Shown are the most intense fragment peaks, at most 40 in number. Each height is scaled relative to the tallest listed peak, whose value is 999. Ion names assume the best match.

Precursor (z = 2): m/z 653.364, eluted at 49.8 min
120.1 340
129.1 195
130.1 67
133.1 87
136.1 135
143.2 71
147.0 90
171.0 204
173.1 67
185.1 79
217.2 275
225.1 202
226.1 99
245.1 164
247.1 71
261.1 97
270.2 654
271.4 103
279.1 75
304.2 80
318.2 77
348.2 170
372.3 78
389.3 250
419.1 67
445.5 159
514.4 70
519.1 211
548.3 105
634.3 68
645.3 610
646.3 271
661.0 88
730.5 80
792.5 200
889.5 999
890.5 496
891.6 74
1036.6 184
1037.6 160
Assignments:
889.5 y9
270.2 b3
645.3 y7
890.5 y9 isotope
120.1 imm. F
646.3 y7 isotope
389.3 a4
171.0 b2
792.5 y8
129.1 y1-H2O
1036.6 y10
348.2 y4
445.5 y9++
548.3 y6
261.1 y3
147.0 y1
143.2 a2
514.4 b5
Proposed sequence: IGVFPFPSISGGK
Confidence: confident
Competing matches: none
Theoretical neutral mass: 1304.7129 Da
Share of listed intensity explained: 68%
Bonds covered: 9 of 12
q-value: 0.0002
Neutral mass: 1304.713 Da
Order not shown by the fragments: I1-G2, S8-I9

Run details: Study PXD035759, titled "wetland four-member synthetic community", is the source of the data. Experimental condition: organism: Ruminiclostridium cellulolyticum + Desulfovibrio vulgaris + Methanospirillum hungatei + Methanosaeta concilii; strain: H10 + Hildenborough + JF-1 + GP6; material: cells (quad-culture cell pellet); medium: modified VM medium with 10 g/L cellulose. Digestion was done with trypsin. Fragmentation by HCD; spectra measured on LTQ Orbitrap Elite. Fragments were measured at unit resolution, so match them within 0.5 m/z.